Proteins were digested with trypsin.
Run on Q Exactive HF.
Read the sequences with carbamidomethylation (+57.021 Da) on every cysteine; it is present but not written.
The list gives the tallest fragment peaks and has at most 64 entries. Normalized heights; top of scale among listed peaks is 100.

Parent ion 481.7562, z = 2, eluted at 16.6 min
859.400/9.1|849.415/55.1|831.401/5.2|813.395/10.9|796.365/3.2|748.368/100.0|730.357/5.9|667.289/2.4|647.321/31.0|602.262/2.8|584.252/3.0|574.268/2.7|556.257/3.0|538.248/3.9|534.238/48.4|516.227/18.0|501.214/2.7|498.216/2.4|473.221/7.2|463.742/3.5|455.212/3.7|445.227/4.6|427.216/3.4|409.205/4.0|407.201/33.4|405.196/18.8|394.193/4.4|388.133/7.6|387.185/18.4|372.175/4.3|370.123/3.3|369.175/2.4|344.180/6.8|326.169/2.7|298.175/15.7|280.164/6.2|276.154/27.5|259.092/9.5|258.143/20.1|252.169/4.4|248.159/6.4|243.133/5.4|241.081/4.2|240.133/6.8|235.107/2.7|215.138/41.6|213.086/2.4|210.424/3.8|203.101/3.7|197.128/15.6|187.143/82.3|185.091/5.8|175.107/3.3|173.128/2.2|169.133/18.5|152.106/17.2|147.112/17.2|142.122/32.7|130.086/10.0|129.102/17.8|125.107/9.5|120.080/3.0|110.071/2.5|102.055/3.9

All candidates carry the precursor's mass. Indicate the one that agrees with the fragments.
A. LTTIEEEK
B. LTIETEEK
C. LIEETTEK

The answer is A. Series b and y, matched ions: 8 for A, 6 for B and 3 for C.

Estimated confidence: confident, 99%
Marked peaks: 102.06: immonium E; 129.10: y1-H2O; 130.09: y1-NH3; 147.11: y1; 175.11: int TT-CO; 185.09: int TT-H2O; 187.14: a2; 197.13: b2-H2O; 203.10: int TT; 215.14: b2; 241.08: int EE-H2O; 243.13: int IE; 258.14: y2-H2O; 259.09: int EE; 276.15: y2; 298.18: b3-H2O; 326.17: int TIE-H2O; 344.18: int TIE; 370.12: int EEE-H2O; 372.18: int IEE; 387.19: y3-H2O; 388.13: int EEE; 405.20: y3; 445.23: int TTIE; 473.22: int TIEE; 501.21: int IEEE; 516.23: y4-H2O; 534.24: y4; 647.32: y5; 730.36: y6-H2O; 748.37: y6; 831.40: y7-H2O; 849.42: y7